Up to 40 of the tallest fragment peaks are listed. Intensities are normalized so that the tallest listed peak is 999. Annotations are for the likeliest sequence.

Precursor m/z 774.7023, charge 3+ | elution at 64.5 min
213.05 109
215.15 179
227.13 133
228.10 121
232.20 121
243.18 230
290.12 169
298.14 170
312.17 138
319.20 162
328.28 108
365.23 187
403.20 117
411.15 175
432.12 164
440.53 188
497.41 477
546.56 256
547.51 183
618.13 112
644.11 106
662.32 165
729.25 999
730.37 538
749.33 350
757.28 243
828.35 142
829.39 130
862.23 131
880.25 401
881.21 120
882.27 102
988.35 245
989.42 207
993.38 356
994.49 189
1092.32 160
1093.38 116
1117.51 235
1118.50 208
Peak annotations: y3 at 319.20, y4 at 432.12, y7 at 729.25, y7 2+ at 365.23, y8 at 828.35, y9 at 988.35, y10 at 1117.51, b2 at 290.12, b6 at 618.13, b7 at 749.33, b8 at 880.25, b9 at 993.38, b9 2+ at 497.41, b10 at 1092.32, b10 2+ at 546.56, b8-H2O at 862.23, y7 isotope at 730.37, b8 isotope at 881.21, b9 isotope at 994.49, b10 isotope at 1093.38, y10 isotope at 1118.50
Top candidate: C(cam)EEAGAMMLVLEC(cam)VPAELTAK
Probability: 99%
Alternative assignments: nothing close
Mods: carbamidomethylation on C1 and carbamidomethylation on C13; Share of listed intensity explained: 66%; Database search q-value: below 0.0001; From protein: 3-methyl-2-oxobutanoate hydroxymethyltransferase (panB, P52996); Protein positions: 170-190; Species: Bacillus subtilis

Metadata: The biological material was derived from Bacillus subtilis subsp. subtilis NCIB 3610 = ATCC 6051 = DSM 10. Conditions of this sample: strain: NCIB 3610; material: pellicle biofilm cells; time: 32 h. The digest was prepared with trypsin. Frag. method: HCD. Fragments were measured at unit resolution, so match them within 0.5 m/z.